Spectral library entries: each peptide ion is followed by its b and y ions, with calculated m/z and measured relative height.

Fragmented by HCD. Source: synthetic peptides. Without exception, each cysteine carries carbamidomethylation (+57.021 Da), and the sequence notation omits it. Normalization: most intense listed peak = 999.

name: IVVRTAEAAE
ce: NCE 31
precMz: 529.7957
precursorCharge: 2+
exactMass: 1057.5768
148.060 / 999 <y1+>
213.160 / 200 <b2+>
219.098 / 460 <y2+>
290.135 / 50 <y3+>
385.232 / 120 <b7++>
419.177 / 10 <y4+>
420.751 / 160 <b8++>
456.269 / 20 <b9++>
468.329 / 30 <b4+>
569.377 / 10 <b5+>
640.414 / 80 <b6+>
747.363 / 60 <y7+>
769.457 / 450 <b7+>
840.494 / 819 <b8+>
846.432 / 380 <y8+>
911.531 / 629 <b9+>
945.500 / 60 <y9+>

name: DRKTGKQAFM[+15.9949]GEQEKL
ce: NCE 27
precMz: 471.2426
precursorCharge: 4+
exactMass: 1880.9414
132.102 / 242 <y1+>
259.153 / 61 <y4++>
260.197 / 303 <y2+>
344.858 / 182 <b9+++>
352.185 / 61 <y6++>
389.239 / 212 <y3+>
393.869 / 212 <b10+++>
400.230 / 61 <b3+>
412.877 / 151 <b11+++>
425.702 / 151 <y7++>
443.249 / 151 <b8++>
455.891 / 787 <b12+++>
498.577 / 182 <b13+++>
501.278 / 151 <b4+>
516.783 / 696 <b9++>
517.298 / 999 <y4+>
541.591 / 91 <b14+++>
558.299 / 212 <b5+>
584.290 / 182 <b15+++>
590.301 / 424 <b10++>
618.811 / 394 <b11++>
646.341 / 121 <y5+>
683.333 / 272 <b12++>
703.362 / 787 <y6+>
747.362 / 182 <b13++>
811.883 / 151 <b14++>
850.398 / 91 <y7+>

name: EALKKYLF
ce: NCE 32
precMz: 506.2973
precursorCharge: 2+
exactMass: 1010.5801
166.086 / 999 <y1+>
201.087 / 290 <b2+>
279.170 / 340 <y2+>
314.171 / 20 <b3+>
349.715 / 80 <y5++>
406.257 / 260 <y6++>
423.758 / 170 <b7++>
441.776 / 300 <y7++>
570.329 / 270 <y4+>
698.424 / 450 <y5+>
733.424 / 190 <b6+>
811.508 / 200 <y6+>
846.508 / 190 <b7+>
882.545 / 40 <y7+>

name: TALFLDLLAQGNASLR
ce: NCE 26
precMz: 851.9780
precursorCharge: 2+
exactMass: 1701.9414
173.092 / 180 <b2+>
175.119 / 150 <y1+>
286.176 / 420 <b3+>
288.203 / 100 <y2+>
375.235 / 180 <y3+>
433.245 / 280 <b4+>
446.272 / 120 <y4+>
546.329 / 160 <b5+>
560.315 / 150 <y5+>
617.337 / 729 <y6+>
661.356 / 340 <b6+>
709.394 / 30 <y13++>
745.395 / 450 <y7+>
774.440 / 360 <b7+>
816.432 / 999 <y8+>
887.524 / 240 <b8+>
929.516 / 480 <y9+>
958.561 / 140 <b9+>
1042.600 / 180 <y10+>
1157.627 / 480 <y11+>
1270.711 / 250 <y12+>
1328.721 / 40 <b13+>
1417.780 / 130 <y13+>

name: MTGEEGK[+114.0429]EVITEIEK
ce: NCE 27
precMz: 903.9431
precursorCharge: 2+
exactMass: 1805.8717
147.113 / 190 <y1+>
233.095 / 180 <b2+>
276.155 / 410 <y2+>
389.239 / 470 <y3+>
419.159 / 290 <b4+>
518.282 / 280 <y4+>
548.202 / 170 <b5+>
619.330 / 909 <y5+>
694.867 / 280 <y11++>
732.414 / 500 <y6+>
787.899 / 969 <y13++>
831.482 / 490 <y7+>
838.423 / 789 <y14++>
960.525 / 839 <y8+>
976.404 / 160 <b8+>
1075.472 / 300 <b9+>
1188.557 / 320 <b10+>
1202.663 / 190 <y9+>
1259.684 / 999 <y10+>
1388.727 / 390 <y11+>
1418.647 / 180 <b12+>
1531.731 / 230 <b13+>
1574.791 / 200 <y13+>

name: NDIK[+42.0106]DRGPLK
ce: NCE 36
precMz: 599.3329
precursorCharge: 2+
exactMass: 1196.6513
147.113 / 340 <y1+>
230.077 / 789 <b2+>
260.197 / 30 <y2+>
343.161 / 210 <b3+>
357.250 / 60 <y3+>
414.271 / 100 <y4+>
421.212 / 30 <b7++>
428.256 / 120 <y7++>
469.738 / 20 <b8++>
484.798 / 380 <y8++>
513.267 / 30 <b4+>
542.311 / 230 <y9++>
570.372 / 340 <y5+>
685.399 / 450 <y6+>
784.395 / 60 <b6+>
841.416 / 190 <b7+>
855.505 / 999 <y7+>
938.469 / 30 <b8+>
968.589 / 330 <y8+>
1051.553 / 160 <b9+>
1083.616 / 70 <y9+>

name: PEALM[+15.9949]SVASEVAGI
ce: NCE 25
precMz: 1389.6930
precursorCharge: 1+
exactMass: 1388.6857
227.103 / 30 <b2+>
298.140 / 50 <b3+>
411.224 / 70 <b4+>
558.259 / 310 <b5+>
645.291 / 180 <b6+>
744.360 / 460 <b7+>
815.397 / 579 <b8+>
832.441 / 40 <y9+>
902.429 / 170 <b9+>
979.477 / 40 <y10+>
1031.471 / 609 <b10+>
1092.561 / 40 <y11+>
1130.540 / 999 <b11+>
1201.577 / 709 <b12+>
1258.598 / 210 <b13+>

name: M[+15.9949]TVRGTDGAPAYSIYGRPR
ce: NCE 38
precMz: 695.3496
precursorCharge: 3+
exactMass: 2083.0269
175.119 / 885 <y1+>
272.172 / 400 <y2+>
324.682 / 143 <y5++>
381.224 / 143 <y6++>
453.211 / 200 <b9++>
485.294 / 143 <y4+>
506.272 / 171 <y8++>
537.256 / 143 <b11++>
590.317 / 999 <y10++>
648.358 / 685 <y5+>
654.346 / 913 <y12++>
711.860 / 171 <y13++>
777.356 / 285 <b7+>
790.894 / 514 <y15++>
834.377 / 257 <b8+>
848.474 / 657 <y7+>
905.415 / 828 <b9+>
1011.537 / 314 <y8+>
1073.504 / 314 <b11+>
1082.574 / 143 <y9+>

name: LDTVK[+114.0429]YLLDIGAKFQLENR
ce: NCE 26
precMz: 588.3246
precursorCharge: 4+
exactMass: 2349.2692
175.119 / 10 <y1+>
229.118 / 200 <b2+>
289.162 / 30 <y2+>
330.166 / 70 <b3+>
392.556 / 20 <y10+++>
418.204 / 30 <y3+>
429.234 / 40 <b4+>
467.759 / 30 <y7++>
468.593 / 30 <y12+++>
474.263 / 70 <b7++>
503.277 / 70 <y8++>
530.805 / 30 <b8++>
531.289 / 30 <y4+>
531.788 / 809 <y9++>
588.330 / 949 <y10++>
641.355 / 130 <y15+++>
645.844 / 999 <y11++>
659.347 / 40 <y5+>
671.372 / 60 <b5+>
674.377 / 80 <y16+++>
702.386 / 639 <y12++>
708.060 / 190 <y17+++>
746.402 / 130 <y18+++>
758.928 / 100 <y13++>
806.416 / 90 <y6+>
834.436 / 150 <b6+>
840.459 / 80 <y14++>
934.510 / 20 <y7+>
947.520 / 210 <b7+>
961.528 / 80 <y15++>
1060.604 / 20 <b8+>
1061.586 / 30 <y17++>
1062.569 / 50 <y9+>
1175.631 / 90 <b9+>